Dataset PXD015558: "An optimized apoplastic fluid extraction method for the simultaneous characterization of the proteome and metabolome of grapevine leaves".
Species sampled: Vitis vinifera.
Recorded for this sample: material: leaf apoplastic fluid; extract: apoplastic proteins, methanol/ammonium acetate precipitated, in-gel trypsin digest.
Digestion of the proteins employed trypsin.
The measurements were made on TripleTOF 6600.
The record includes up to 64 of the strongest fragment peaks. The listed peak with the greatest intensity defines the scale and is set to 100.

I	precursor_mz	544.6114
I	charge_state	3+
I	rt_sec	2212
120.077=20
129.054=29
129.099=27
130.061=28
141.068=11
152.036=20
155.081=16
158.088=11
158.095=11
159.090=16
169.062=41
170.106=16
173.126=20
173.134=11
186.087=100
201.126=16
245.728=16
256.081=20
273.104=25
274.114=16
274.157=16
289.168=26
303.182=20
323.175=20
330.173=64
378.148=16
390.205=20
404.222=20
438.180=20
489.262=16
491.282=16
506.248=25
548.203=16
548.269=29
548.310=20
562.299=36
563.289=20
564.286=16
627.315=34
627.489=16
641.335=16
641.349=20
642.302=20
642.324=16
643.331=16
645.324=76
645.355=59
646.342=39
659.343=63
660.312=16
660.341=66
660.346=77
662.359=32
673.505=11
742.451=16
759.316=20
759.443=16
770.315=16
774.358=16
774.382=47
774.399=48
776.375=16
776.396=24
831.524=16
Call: GQSWSLTVNPGTTGAR
Match confidence: 90%
Modifications: none; Elemental formula: C69H110N22O24; Intensity explained: 25%; Bond coverage: 5 of 15; Order not fixed by the main ion series: G1-Q2, S3-N9, G11-T12, G14-R16
Interpreted peaks: {"a2+": 158.095, "Imm-W": 159.090, "b2-NH3+": 169.062, "b2+": 186.087, "y3+": 303.182, "y7++": 330.173, "y4+": 404.222, "y6+": 562.299, "y7-H2O+": 641.335, "b6-NH3+": 642.302, "y7-NH3+": 642.324, "y7+": 659.343}